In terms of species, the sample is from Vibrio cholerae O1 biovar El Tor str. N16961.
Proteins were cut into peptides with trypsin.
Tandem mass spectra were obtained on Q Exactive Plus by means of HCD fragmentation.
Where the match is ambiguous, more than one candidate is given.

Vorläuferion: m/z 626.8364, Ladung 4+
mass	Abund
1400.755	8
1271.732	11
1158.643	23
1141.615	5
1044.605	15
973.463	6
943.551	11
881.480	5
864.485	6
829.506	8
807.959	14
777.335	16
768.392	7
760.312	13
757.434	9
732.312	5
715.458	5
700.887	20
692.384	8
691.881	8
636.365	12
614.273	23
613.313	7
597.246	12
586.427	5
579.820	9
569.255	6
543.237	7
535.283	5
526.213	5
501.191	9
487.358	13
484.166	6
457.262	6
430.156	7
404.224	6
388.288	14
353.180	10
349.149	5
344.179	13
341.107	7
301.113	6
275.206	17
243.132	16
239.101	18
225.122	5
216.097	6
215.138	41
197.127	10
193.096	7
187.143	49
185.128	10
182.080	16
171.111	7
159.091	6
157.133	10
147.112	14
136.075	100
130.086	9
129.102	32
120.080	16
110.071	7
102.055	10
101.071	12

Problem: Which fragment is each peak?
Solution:
147.112: y1
275.206: y2
388.288: y3
487.358: y4
586.427: y5
715.458: y6
829.506: y7
943.551: y8
1044.605: y9
1158.643: y10
579.820: y10++
1271.732: y11
636.365: y11++
1400.755: y12
700.887: y12++
757.434: y13++
807.959: y14++
864.485: y15++
185.128: b2
543.237: b5
614.273: b6
777.335: b7
129.102: y1-H2O
130.086: y1-NH3
1141.615: y10-NH3
691.881: y12-H2O++
692.384: y12-NH3++
526.213: b5-NH3
597.246: b6-NH3
760.312: b7-NH3
973.463: b9-H2O
157.133: a2
187.143: internal IT-CO
197.127: internal IT-H2O
215.138: internal IT
216.097: internal NT
225.122: internal IE-H2O
243.132: internal IE
301.113: internal DNA
344.179: internal TIE
349.149: internal NAY
430.156: internal AEDN
457.262: internal ITIE
102.055: immonium E
136.075: immonium Y

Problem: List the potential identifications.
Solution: IAEDNAYITIELNTNNEVVIKK, very strong

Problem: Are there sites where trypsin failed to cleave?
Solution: The sequence shows 1: after K21.

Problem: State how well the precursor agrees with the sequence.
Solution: That is an error of -0.2 ppm, since the calculated m/z is 626.8365.